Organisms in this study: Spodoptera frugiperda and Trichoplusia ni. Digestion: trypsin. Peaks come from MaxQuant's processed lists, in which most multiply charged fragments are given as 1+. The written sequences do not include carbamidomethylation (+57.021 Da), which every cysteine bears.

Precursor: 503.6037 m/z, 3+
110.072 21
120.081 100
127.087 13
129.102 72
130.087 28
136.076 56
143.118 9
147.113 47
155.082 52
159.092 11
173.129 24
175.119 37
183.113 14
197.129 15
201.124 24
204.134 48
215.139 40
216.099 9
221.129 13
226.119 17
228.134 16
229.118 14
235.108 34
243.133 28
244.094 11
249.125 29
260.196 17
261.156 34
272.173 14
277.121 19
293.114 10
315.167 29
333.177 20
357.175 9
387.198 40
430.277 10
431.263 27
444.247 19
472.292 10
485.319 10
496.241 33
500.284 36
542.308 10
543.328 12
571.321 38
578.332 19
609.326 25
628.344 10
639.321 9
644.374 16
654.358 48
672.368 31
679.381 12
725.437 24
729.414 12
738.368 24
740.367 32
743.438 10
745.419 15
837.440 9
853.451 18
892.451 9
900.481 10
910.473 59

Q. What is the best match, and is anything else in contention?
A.
1) RTEIATVELYEGK (confident)

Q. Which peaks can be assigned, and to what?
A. y1-H2O+ (129.102), y1-NH3+ (130.087), imm. Y (136.076), y1+ (147.113), y2+ (204.134), y3-H2O+ (315.167), y3+ (333.177), b3+ (387.198), a4+ (472.292), y4+ (496.241), b4+ (500.284), a5+ (543.328), b5+ (571.321), y5+ (609.326), a6+ (644.374), b6-H2O+ (654.358), b6+ (672.368), y6+ (738.368), y7+ (837.440), b8+ (900.481)

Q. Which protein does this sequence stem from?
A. ER membrane protein complex subunit 1 (LOC118269651, A0A9R0D5H1, Spodoptera frugiperda), residues 730 to 742 (not unique: other genes encoding it, 1).